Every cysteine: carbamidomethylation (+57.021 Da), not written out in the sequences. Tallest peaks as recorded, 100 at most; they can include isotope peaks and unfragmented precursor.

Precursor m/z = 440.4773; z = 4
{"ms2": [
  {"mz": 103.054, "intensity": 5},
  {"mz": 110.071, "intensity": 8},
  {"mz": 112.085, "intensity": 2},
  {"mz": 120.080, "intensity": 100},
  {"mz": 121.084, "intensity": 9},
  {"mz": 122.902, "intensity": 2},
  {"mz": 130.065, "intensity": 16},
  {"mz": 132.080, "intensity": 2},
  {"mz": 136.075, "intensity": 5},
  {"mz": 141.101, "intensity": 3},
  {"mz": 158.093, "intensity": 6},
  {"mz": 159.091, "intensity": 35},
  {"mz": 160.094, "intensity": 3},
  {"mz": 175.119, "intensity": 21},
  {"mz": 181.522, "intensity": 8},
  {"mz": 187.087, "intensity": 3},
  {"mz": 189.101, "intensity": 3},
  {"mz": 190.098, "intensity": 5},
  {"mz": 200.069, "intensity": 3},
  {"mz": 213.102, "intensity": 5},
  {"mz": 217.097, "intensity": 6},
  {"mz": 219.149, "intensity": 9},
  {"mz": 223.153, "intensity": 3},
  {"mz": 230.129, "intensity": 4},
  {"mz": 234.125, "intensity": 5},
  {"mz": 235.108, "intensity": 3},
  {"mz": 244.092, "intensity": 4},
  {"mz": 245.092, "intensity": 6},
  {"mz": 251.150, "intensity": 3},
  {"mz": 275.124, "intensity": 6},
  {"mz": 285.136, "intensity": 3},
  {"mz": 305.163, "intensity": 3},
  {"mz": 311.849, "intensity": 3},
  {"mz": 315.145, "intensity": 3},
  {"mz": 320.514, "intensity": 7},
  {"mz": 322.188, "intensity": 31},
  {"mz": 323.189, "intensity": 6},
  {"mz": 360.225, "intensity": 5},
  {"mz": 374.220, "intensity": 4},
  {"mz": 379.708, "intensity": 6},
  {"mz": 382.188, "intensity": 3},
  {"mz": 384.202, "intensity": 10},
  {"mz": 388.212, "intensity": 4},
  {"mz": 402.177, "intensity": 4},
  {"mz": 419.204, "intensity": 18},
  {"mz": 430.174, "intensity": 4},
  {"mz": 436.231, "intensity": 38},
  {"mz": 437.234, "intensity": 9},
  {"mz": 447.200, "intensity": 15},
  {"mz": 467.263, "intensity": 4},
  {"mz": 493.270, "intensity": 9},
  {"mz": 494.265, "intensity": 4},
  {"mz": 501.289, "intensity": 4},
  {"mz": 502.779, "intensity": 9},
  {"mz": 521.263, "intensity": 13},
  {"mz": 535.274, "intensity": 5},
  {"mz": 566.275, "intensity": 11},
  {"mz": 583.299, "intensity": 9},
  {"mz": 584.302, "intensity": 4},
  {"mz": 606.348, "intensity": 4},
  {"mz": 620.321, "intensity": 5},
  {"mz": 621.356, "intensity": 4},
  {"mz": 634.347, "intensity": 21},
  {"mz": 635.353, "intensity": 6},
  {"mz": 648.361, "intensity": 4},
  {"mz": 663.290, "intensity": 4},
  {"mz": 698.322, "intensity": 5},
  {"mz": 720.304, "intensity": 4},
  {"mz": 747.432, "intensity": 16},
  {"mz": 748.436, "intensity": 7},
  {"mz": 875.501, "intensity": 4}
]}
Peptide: VFHHILWAGDFNFR (secure, 99%)
Mods: none
Error: +0.6 ppm
Share of listed intensity explained: 73%
Bonds covered: 11 of 13
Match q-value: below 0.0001
Source protein: Endonuclease/exonuclease/phosphatase family protein (TGME49_293190, A0A125YFF2)
Position in protein: 478-491
Measured neutral mass: 1757.880 Da
Stretches of unproven order: V1-H3
Labelled peaks:
110.071 → immonium H
112.085 → immonium R-NH3
120.080 → immonium F
121.084 → immonium F 13C
158.093 → y1-NH3
159.091 → immonium W
160.094 → immonium W 13C
175.119 → y1
219.149 → a2
244.092 → AGD internal
251.150 → HI internal
275.124 → HH internal
285.136 → FH internal
305.163 → y2-NH3
315.145 → WAG internal
322.188 → y2
323.189 → y2 13C
374.220 → b6++
384.202 → b3
388.212 → HHI internal
419.204 → y3-NH3
430.174 → WAGD internal
436.231 → y3
437.234 → y3 13C
467.263 → b7++
493.270 → a4
502.779 → b8++
521.263 → b4
566.275 → y4-NH3
583.299 → y4
584.302 → y4 13C
606.348 → a5
634.347 → b5
635.353 → b5 13C
698.322 → y5
747.432 → b6
748.436 → b6 13C

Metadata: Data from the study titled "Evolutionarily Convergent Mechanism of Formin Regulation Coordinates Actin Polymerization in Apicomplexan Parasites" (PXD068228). The specimen is from Toxoplasma gondii ME49. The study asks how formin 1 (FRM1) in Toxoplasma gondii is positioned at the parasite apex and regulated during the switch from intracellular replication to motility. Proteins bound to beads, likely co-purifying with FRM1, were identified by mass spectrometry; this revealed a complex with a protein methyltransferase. Conditions of this sample: strain: ME49; extract: in-gel tryptic digest. Protein cleavage by trypsin. These spectra were measured on Orbitrap Eclipse.